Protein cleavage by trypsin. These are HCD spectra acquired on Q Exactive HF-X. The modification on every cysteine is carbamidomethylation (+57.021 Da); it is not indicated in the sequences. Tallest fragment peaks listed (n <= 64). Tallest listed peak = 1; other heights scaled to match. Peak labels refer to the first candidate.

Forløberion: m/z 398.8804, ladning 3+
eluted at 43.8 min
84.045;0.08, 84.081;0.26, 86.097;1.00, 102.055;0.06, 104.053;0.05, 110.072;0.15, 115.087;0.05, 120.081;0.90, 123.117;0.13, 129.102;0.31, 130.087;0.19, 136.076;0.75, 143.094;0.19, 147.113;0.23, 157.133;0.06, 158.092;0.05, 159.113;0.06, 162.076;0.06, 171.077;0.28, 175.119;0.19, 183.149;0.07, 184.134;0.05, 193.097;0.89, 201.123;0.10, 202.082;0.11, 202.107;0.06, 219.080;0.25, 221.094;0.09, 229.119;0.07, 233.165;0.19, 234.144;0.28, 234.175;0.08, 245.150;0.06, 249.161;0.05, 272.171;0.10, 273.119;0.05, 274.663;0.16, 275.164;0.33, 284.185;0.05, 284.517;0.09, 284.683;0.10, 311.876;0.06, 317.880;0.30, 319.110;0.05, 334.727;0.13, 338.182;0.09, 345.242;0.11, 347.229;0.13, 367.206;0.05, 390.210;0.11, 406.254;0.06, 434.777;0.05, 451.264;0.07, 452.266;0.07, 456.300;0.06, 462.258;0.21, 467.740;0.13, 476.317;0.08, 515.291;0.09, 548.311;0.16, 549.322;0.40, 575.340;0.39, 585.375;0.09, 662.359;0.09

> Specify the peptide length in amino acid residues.
The peptide is 10 residues long.

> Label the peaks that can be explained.
84.081 is imm(K-NH3), 86.097 is imm(L/I), 120.081 is imm(F), 158.092 is y1-NH3, 175.119 is y1, 233.165 is a2, 272.171 is y2, 273.119 is int. SNA, 367.206 is y6(2+), 467.740 is y8(2+), 515.291 is y4, 662.359 is y5

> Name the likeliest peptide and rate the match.
FISNAFDKPR (0.99)